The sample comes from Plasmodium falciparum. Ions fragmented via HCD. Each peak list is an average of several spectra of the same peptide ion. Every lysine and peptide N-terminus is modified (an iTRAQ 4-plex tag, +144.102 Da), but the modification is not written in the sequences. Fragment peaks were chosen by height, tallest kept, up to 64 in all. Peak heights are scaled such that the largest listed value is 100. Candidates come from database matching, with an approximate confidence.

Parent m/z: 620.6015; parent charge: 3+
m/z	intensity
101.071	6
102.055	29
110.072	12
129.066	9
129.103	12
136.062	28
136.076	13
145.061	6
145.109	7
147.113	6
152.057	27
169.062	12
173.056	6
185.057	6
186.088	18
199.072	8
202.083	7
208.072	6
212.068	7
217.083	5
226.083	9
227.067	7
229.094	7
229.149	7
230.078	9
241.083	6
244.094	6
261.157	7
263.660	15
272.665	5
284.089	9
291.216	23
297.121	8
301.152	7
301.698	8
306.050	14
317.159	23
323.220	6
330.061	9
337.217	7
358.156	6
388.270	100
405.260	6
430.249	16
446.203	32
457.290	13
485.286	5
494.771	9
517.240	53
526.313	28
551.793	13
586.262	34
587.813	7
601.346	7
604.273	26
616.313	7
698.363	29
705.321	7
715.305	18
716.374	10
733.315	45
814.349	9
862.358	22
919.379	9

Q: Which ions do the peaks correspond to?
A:
- y1+, 291.216
- y2+, 388.270
- b2+, 317.159
- b3+, 446.203
- b4+, 517.240
- b5+, 604.273
- b6+, 733.315
- b7+, 862.358
- b8+, 919.379
- y3-H3PO4+, 457.290
- y3-H3PO4++, 229.149
- y4-H3PO4++, 272.665
- y5-H3PO4+, 601.346
- b5-H2O+, 586.262
- b6-H2O+, 715.305
- a6+, 705.321
- int GS, 145.061
- int GQ, 186.088
- int SE-H2O, 199.072
- int SE, 217.083
- Imm-Q, 101.071
- Imm-E, 102.055
- whole tag, 145.109

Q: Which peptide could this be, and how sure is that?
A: GDEASEEGQNGSS[+79.9663]PK
P(correct): 0.98